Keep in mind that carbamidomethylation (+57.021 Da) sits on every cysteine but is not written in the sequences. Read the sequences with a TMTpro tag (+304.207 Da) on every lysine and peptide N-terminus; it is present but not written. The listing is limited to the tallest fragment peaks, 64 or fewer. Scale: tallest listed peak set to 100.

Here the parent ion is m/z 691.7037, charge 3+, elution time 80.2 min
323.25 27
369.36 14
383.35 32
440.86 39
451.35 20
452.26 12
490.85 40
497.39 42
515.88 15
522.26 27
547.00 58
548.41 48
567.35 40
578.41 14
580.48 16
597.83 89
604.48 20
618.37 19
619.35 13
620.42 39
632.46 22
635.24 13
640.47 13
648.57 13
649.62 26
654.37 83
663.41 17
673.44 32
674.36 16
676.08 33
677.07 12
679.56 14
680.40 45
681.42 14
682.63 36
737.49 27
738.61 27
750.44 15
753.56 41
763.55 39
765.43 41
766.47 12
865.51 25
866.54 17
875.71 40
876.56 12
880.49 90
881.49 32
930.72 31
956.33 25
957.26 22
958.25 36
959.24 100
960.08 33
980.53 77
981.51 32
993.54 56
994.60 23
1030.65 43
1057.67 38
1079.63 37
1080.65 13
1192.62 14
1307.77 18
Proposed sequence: KQVEVDAQQCM[Oxidation]L, 95%
Formula: C75[13C]14H151N19[15N]4O28S2
Theoretical neutral mass: 2072.0891 Da
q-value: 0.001
Protein's organism: Homo sapiens
Measured neutral mass: 2072.089 Da
Residues whose order the peaks leave open: V3-E4, A7-Q8, Q9-L12
Annotated peaks:
* 654.37 = b6 2+
* 980.53 = y8
* 567.35 = y4
* 981.51 = y8 13C
* 737.49 = b1
* 865.51 = b2
* 1307.77 = b6
* 866.54 = b2 13C
* 369.36 = b1 2+
* 1192.62 = b5

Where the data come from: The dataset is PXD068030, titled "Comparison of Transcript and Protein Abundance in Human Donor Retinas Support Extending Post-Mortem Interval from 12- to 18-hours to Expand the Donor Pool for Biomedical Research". Organism(s): Homo sapiens. Sample conditions: material: retina (macular punch inferior to fovea); mixed in multiplex: post-mortem interval 12 h and 18 h, 7 donors; fraction: high pH fraction 29% acetonitrile. Peptides were generated by digestion with trypsin. Mass spectrometer Orbitrap Eclipse, fragmentation CID. The fragment scans are low resolution (about ±0.5 m/z).